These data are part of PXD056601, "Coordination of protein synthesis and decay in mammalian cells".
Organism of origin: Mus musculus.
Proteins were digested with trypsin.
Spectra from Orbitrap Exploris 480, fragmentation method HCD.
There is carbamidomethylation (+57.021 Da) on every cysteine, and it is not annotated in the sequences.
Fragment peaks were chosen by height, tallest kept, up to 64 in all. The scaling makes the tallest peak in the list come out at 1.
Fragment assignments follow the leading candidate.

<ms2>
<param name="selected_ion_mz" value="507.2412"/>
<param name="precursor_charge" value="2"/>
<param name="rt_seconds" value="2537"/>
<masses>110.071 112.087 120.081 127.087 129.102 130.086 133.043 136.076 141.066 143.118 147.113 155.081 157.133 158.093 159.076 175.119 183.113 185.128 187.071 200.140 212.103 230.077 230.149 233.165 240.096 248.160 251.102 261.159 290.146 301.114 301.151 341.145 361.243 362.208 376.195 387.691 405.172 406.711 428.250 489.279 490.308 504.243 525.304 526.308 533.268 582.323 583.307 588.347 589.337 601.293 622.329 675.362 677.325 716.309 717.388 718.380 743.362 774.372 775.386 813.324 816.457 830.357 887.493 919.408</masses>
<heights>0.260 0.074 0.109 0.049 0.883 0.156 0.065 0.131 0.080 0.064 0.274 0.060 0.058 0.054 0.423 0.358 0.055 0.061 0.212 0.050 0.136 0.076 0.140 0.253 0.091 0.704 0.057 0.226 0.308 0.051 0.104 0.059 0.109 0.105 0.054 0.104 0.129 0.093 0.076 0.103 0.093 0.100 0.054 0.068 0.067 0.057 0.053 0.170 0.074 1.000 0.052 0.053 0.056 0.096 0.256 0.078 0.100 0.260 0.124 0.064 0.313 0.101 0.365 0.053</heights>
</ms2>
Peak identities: [(147.113, "y1 +K"), (428.250, "y4 +PPS"), (525.304, "y5 +P"), (582.323, "y6 +G"), (129.102, "y1-18"), (130.086, "y1-17"), (133.043, "immonium C(cam)")]
Call: DGVCGPPPSK
Certainty: 0.90
Mods: only the fixed ones | Formula: C42H68N12O15S | Calculated mass: 1012.4648 Da | Precursor error: +3.0 ppm | Intensity explained: 15% | Cleavages seen: 4 of 9 | Taxon: Mus musculus | Residues the ladder does not order: D1-C4, P7-S9